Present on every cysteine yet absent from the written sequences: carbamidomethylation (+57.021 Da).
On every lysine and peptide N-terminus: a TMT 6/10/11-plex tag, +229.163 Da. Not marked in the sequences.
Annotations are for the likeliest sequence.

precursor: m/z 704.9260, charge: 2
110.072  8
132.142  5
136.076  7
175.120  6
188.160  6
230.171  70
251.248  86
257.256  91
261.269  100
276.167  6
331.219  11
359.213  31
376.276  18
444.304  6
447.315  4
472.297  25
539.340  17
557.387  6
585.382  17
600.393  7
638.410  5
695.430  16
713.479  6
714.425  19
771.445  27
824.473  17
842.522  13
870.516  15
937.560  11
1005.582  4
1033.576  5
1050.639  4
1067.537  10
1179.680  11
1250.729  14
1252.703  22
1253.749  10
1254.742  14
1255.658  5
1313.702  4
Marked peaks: 376.276 [y1 +K], 539.340 [y2 +Y], 638.410 [y3 +V], 695.430 [y4 +G], 824.473 [y5 +E], 937.560 [y6 +L], 1050.639 [y7 +L], 359.213 [b1 +E], 472.297 [b2 +L], 585.382 [b3 +L], 714.425 [b4 +E], 771.445 [b5 +G], 870.516 [b6 +V], 1033.576 [b7 +Y], 331.219 [a1], 444.304 [a2], 557.387 [a3], 842.522 [a6], 136.076 [immonium Y], 230.171 [whole tag]
Peptide matches: {"ELLEGVYK": "99%"}
PTMs: only the fixed ones
Chemical formula: C60[13C]8H111N11[15N]2O18
Calculated monoisotopic mass: 1407.8379 Da
Mass error: -0.3 ppm
Share of listed intensity explained: 45%
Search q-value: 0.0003
Protein's organism: Mytilus galloprovincialis
Measured neutral mass: 1407.837 Da
Order not fixed by the main ion series: none
Apparently also in the isolation window: ISGLIYEETR [z=2] - 175.120 [y1], 276.167 [y2], 600.393 [b4], 713.479 [b5], 1005.582 [b7], 1067.537 [y9]

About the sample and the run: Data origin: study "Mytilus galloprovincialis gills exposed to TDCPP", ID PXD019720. Sample organism: Mytilus galloprovincialis. The sample: run type: fraction series; material: gills; mixed conditions: control, solvent control (acetone) and TDCPP 10 µg/L at 7 and 28 days; extract: high pH reversed-phase peptide fraction; fraction: fraction 4. Proteins were cut into peptides with trypsin. Spectrometer: LTQ Orbitrap Elite.